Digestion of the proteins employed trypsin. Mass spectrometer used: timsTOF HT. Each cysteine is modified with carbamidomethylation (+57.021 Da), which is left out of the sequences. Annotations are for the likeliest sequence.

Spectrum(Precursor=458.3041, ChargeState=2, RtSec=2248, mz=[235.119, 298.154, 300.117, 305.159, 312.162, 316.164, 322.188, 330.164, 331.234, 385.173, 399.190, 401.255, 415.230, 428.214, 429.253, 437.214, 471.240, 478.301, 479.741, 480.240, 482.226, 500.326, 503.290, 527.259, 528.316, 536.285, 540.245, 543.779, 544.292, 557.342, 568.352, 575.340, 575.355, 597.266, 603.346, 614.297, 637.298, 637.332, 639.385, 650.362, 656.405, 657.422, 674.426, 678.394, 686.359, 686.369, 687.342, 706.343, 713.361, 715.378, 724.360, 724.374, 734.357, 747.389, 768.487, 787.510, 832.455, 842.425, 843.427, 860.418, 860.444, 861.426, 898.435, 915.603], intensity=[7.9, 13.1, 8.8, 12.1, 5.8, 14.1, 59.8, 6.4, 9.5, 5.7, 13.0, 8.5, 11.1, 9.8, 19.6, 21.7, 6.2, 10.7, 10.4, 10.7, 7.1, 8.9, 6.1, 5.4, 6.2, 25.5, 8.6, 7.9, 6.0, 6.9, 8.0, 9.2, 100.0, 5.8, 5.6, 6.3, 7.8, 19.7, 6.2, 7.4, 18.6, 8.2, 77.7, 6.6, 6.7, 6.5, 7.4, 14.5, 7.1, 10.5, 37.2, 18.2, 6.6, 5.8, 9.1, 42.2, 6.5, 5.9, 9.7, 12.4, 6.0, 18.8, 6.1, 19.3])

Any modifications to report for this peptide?
None to report.

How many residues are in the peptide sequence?
The peptide is 8 residues long.

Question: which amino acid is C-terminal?
K, lysine.

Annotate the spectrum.
int(PFA) 316.16
y3+ 331.23
int(PFAL) 429.25
y4+ 478.30
b5-NH3+ 568.35
y5+ 575.36
b6-NH3+ 639.39
b6+ 656.41
y6+ 674.43
y7+ 787.51
p+ 915.60

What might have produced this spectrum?
KLVPFALK (0.99)

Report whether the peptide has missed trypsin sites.
The number of missed sites is 1: after K1.

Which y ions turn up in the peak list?
y3, y4, y5, y6 and y7.

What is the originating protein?
Pyridoxal phosphate-dependent aminotransferase (D1631_15985, A0A3M7TJX6), residues 18 to 25; the same sequence is also encoded elsewhere (other genes: 1).